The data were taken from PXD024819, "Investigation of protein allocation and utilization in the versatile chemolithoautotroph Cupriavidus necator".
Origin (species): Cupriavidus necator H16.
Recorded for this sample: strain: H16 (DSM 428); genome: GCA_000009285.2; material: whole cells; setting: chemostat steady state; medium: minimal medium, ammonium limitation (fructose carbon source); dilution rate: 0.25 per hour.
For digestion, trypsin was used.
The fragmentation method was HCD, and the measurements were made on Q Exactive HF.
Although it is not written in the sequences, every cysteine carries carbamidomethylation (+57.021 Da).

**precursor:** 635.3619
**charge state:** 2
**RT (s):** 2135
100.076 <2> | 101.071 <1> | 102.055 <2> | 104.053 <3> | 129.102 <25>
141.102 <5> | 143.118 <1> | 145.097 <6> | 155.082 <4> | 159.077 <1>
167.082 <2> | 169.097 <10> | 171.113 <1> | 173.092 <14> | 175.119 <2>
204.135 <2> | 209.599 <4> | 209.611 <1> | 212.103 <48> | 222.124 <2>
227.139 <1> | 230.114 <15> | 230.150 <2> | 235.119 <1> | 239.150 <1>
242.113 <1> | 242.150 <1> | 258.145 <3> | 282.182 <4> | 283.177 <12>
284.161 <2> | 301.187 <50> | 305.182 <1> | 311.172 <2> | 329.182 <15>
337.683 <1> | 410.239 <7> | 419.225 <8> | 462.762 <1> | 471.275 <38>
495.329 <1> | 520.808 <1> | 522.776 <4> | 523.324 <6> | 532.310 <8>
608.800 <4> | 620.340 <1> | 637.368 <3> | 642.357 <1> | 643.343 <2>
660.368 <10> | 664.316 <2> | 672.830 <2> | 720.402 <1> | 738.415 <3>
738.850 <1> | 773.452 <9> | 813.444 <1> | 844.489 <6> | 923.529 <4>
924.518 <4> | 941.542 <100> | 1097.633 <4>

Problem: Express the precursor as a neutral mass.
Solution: Taking the proton mass 1.00728 off the m/z and then multiplying by 2 gives 1268.709 Da.

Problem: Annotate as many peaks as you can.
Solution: [(941.542, "y9"), (301.187, "a4"), (212.103, "b3-H2O"), (471.275, "y9++"), (129.102, "y1-H2O"), (329.182, "b4"), (230.114, "b3"), (173.092, "b2"), (660.368, "y6"), (169.097, "internal PA"), (773.452, "y7"), (419.225, "y4"), (532.310, "y5"), (410.239, "internal PAIQ"), (145.097, "a2"), (523.324, "internal PAIQI"), (844.489, "y8"), (141.102, "internal PA-CO"), (924.518, "y9-NH3"), (282.182, "internal PAI"), (155.082, "b2-H2O"), (1097.633, "y11"), (923.529, "y9-H2O"), (637.368, "internal PAIQIN"), (258.145, "internal TGV"), (738.415, "b8"), (643.343, "y6-NH3"), (204.135, "y2"), (311.172, "b4-H2O"), (242.150, "internal IQ"), (305.182, "y3"), (720.402, "b8-H2O"), (642.357, "y6-H2O"), (101.071, "Imm-Q"), (462.762, "y9-NH3++"), (520.808, "y10++"), (159.077, "internal TG")]

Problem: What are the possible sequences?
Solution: {"ATGVPAIQINTGK": "near certain"}

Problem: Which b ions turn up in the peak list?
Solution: b2, b3, b4 and b8.

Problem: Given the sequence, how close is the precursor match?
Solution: The computed m/z is 635.3617; the error is therefore +0.3 ppm.

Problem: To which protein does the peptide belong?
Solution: Hydrogenase maturation factor HypB (hypB, P31902), residues 148 to 160.